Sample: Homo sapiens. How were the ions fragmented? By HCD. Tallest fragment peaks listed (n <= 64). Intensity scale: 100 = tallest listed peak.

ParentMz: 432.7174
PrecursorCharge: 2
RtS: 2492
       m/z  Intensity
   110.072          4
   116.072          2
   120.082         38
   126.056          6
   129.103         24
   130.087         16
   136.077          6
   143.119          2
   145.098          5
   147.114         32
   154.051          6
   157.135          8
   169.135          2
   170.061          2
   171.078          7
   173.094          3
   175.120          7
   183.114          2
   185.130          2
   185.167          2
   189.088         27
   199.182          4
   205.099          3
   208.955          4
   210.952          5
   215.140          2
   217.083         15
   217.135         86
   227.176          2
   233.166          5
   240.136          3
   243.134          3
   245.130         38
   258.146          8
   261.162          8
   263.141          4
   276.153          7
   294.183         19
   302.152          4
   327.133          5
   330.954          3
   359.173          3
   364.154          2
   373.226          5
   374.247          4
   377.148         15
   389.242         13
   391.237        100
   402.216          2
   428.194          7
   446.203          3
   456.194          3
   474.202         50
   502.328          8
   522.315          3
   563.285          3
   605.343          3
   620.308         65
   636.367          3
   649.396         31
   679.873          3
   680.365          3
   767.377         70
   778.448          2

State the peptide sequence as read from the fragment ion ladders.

With m/z 432.7174 and charge 2+, the precursor has a neutral mass of 863.420 Da.

The y series goes from the C-terminus, and its starting value is water plus a proton (19.018):
y1 147.114: +128.096 = K
y2 294.183: +147.069 = F
y3 391.237: +97.054 = P
y5 563.285: +172.048 = a gap that fits D + G (order open)
y6 620.308: +57.023 = G
y7 767.377: +147.069 = F
From: last y ion; to: whole peptide (MH+); difference: 97.05 = P

For the b series, read from the N-terminus and start from a proton (1.007):
b2 245.130: +244.123 = a gap that fits F + P, or L/I + M (order open)
b3 302.152: +57.022 = G
b4 359.173: +57.021 = G
b5 474.202: +115.029 = D
Interval from the last b ion to the full peptide (MH+ less H2O): 372.21 = a gap of unknown composition

The peptide comes out as PFGGDPFK, calculated mass 863.418 Da.

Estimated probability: 0.99
Assignments:
y3	391.237
a2	217.135
y7	767.377
y6	620.308
b5	474.202
b2	245.130
immonium F	120.082
y1	147.114
y1-H2O	129.103
y2	294.183
y1-NH3	130.087
int FGGD	377.148
y3-H2O	373.226
int GGDP	327.133
b3	302.152
b4	359.173
a5	446.203
y5	563.285
int FG	205.099
b5-H2O	456.194